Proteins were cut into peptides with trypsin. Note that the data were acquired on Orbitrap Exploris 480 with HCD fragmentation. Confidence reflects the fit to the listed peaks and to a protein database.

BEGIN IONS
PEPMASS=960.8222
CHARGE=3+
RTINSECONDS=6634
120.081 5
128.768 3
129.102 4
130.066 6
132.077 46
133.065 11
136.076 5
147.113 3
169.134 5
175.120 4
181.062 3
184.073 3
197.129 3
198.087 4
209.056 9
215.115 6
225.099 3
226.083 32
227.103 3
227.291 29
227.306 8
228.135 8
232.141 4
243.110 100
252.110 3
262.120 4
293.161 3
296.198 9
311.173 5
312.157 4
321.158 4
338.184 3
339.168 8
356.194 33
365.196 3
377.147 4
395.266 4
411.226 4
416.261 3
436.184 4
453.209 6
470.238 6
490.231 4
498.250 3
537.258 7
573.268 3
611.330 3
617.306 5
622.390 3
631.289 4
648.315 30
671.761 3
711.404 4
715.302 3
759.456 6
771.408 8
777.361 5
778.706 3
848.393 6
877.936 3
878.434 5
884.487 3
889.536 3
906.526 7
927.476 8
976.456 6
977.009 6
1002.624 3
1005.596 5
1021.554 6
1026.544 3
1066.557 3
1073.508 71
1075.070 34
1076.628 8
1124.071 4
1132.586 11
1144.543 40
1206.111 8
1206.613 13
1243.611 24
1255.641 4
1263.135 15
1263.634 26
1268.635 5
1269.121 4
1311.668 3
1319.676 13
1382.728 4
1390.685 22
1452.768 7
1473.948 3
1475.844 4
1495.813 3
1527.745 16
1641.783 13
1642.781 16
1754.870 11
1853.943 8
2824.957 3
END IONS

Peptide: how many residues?
It has 27 residues.

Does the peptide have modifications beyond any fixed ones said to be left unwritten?
No, there is none to report.

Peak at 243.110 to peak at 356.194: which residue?
The spacing comes out at 113.084. That corresponds to leucine or isoleucine (L/I), residue mass 113.084.

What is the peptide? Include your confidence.
NQINFDPVVVLNHFVAPGAAEPSTMGR, 99%

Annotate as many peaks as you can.
120.08 -> immonium F; 169.13 -> internal PV-CO; 175.12 -> y_1; 197.13 -> internal PV; 215.12 -> a_2; 225.10 -> b_2-H2O; 226.08 -> b_2-NH3; 227.10 -> internal EP; 228.14 -> internal IN; 232.14 -> y_2; 243.11 -> b_2; 252.11 -> internal NH; 262.12 -> internal NF; 296.20 -> internal PVV; 312.16 -> internal DPV; 338.18 -> b_3-H2O; 339.17 -> b_3-NH3; 356.19 -> b_3; 365.20 -> internal LNH; 377.15 -> internal NFD; 395.27 -> internal PVVV; 411.23 -> internal DPVV; 453.21 -> b_4-NH3; 470.24 -> b_4; 490.23 -> internal INFD; 498.25 -> internal NHFV; 537.26 -> y_11 2+; 617.31 -> b_5; 622.39 -> internal PVVVLN; 631.29 -> y_6-NH3; 648.32 -> y_6; 715.30 -> b_6-NH3; 777.36 -> y_7; 848.39 -> y_8; 877.94 -> y_17 2+; 878.43 -> y_17 2+ iso1; 927.48 -> y_18 2+; 976.46 -> y_10; 977.01 -> y_19 2+; 1026.54 -> y_20 2+; 1066.56 -> y_21-NH3 2+; 1073.51 -> y_11; 1075.07 -> y_21 2+; 1124.07 -> y_22-NH3 2+; 1132.59 -> y_22 2+; 1144.54 -> y_12; 1206.11 -> y_23 2+; 1206.61 -> y_23 2+ iso1; 1243.61 -> y_13; 1263.14 -> y_24 2+; 1263.63 -> y_24 2+ iso1; 1319.68 -> y_25 2+; 1390.69 -> y_14; 1527.75 -> y_15; 1641.78 -> y_16; 1642.78 -> y_16 iso1; 1754.87 -> y_17; 1853.94 -> y_18

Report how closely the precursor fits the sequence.
The theoretical m/z is 960.8202, which gives an error of +2.1 ppm.

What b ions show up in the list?
b2, b3, b4 and b5.